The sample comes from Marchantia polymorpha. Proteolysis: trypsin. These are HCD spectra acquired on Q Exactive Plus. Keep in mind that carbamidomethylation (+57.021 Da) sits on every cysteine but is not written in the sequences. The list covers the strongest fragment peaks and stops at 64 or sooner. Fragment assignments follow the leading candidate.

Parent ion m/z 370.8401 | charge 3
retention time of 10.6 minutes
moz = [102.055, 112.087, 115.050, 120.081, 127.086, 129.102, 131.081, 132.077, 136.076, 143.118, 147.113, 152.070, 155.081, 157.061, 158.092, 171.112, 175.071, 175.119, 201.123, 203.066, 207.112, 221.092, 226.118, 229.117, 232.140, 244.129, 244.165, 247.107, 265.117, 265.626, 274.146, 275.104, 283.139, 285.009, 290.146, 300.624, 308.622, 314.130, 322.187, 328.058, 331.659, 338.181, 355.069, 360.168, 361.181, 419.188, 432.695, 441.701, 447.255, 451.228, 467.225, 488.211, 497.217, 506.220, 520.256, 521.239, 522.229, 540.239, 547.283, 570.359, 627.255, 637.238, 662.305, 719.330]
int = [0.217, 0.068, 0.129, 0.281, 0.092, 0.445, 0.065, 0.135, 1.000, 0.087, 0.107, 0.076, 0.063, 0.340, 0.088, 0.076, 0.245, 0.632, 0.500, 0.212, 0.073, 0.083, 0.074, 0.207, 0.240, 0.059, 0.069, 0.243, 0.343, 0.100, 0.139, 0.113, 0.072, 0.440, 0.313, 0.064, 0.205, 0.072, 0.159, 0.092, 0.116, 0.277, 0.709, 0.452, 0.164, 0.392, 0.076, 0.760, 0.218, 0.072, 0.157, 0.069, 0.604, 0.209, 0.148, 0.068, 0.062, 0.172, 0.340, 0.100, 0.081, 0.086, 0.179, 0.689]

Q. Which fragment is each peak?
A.
ion	m/z
y1+	175.119
y2+	290.146
y3+	419.188
y4+	547.283
y4++	274.146
y5+	662.305
y5++	331.659
y6+	719.330
y6++	360.168
y7++	441.701
y8++	506.220
b2+	229.117
y1-NH3+	158.092
y7-H2O++	432.695
y8-H2O++	497.217
a2+	201.123
internal-YG	221.092
internal-DK	244.129
E immonium	102.055
R-NH3 immonium	112.087
Y immonium	136.076

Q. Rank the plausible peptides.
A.
1. VEYGDKEDR: confident

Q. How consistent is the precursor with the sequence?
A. The mass error is -0.4 ppm, as the calculated m/z is 370.8402.